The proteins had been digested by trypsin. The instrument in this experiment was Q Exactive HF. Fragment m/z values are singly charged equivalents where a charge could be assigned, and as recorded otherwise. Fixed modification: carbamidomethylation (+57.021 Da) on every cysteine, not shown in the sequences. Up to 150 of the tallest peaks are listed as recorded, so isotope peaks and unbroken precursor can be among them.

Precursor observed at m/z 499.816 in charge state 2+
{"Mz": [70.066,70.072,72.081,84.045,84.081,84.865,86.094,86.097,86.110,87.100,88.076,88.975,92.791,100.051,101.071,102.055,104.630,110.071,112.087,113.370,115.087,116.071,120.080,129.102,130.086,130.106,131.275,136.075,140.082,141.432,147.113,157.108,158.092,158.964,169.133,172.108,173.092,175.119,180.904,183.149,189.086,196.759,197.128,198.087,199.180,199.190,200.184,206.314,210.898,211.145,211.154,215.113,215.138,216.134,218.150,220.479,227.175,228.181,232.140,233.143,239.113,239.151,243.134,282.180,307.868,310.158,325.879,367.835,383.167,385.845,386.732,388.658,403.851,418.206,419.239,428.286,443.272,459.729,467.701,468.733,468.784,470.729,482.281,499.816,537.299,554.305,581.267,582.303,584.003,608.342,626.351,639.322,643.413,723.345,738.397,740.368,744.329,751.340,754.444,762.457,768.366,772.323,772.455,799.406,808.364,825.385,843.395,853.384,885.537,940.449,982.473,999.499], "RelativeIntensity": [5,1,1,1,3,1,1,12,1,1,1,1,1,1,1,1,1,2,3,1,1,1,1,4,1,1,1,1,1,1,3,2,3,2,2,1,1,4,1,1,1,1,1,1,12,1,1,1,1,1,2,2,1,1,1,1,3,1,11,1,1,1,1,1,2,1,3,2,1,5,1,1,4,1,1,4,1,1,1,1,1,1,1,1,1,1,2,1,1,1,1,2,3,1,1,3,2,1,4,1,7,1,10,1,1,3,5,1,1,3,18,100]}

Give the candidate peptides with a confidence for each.
1. LIESKPIAK	very strong, 99%

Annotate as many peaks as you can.
y1 (147.113) | y2 (218.150) | y4 (428.286) | y6 (643.413) | y7 (772.455) | y7++ (386.732) | y8 (885.537) | y8++ (443.272) | b2 (227.175) | y1-H2O (129.102) | y1-NH3 (130.086) | y7-H2O (754.444) | a2 (199.180) | precursor++ (499.816) | PIA internal (282.180) | imm P (70.066) | imm E-H2O (84.045) | imm K-NH3 (84.081) | imm L/I (86.097) | imm E (102.055) | imm L/I isotope (87.100) | y1-H2O isotope (130.106) | a2 isotope (200.184) | b2 isotope (228.181)

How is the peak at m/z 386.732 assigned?
For m/z 386.732, the assignment is y7++: the last 7 residues (ESKPIAK), charge 2+.